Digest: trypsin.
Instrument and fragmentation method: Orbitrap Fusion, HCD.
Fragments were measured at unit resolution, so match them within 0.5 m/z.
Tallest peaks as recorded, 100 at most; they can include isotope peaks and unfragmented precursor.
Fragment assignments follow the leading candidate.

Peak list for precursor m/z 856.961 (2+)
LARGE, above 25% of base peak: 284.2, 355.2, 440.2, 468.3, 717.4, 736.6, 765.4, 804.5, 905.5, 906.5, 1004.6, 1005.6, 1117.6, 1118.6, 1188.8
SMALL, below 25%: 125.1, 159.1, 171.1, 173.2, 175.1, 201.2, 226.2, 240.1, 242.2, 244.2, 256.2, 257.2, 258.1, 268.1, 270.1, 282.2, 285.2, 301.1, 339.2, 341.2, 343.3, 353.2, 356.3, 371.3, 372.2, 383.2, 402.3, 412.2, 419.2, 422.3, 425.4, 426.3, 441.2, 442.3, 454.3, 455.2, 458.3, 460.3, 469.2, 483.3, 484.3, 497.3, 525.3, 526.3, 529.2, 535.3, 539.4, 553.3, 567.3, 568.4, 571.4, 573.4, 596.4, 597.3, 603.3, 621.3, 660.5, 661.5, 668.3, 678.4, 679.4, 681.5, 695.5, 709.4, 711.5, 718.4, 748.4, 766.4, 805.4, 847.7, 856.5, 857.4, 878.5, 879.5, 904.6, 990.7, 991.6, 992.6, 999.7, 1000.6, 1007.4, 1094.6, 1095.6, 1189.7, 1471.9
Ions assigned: 175.1 -> y1 +R, 442.3 -> y4 +PVA, 573.4 -> y5 +M, 660.5 -> y6 +S, 717.4 -> y7 +G, 804.5 -> y8 +S, 905.5 -> y9 +T, 1004.6 -> y10 +V, 1117.6 -> y11 +I, 1188.8 -> y12 +A, 1471.9 -> y14 +PW, 736.6 -> y14^2+, 242.2 -> b3 +AGI, 339.2 -> b4 +P, 525.3 -> b5 +W, 596.4 -> b6 +A, 709.4 -> b7 +I, 425.4 -> y4-17, 497.3 -> a5, 568.4 -> a6, 681.5 -> a7, 159.1 -> Imm-W, 597.3 -> b6 isotope, 661.5 -> y6 isotope, 718.4 -> y7 isotope, 805.4 -> y8 isotope, 906.5 -> y9 isotope, 1005.6 -> y10 isotope, 1118.6 -> y11 isotope, 1189.7 -> y12 isotope
Possible sequences:
1) AGIPWAIVTSGSMPVAR [high, 99%]
Modified residues: none
Elemental formula: C77H125N21O21S
Calculated mass: 1711.9080 Da
Share of listed intensity explained: 48%
Observed mass: 1711.907 Da
Stretches of unproven order: A1-I3, P14-A16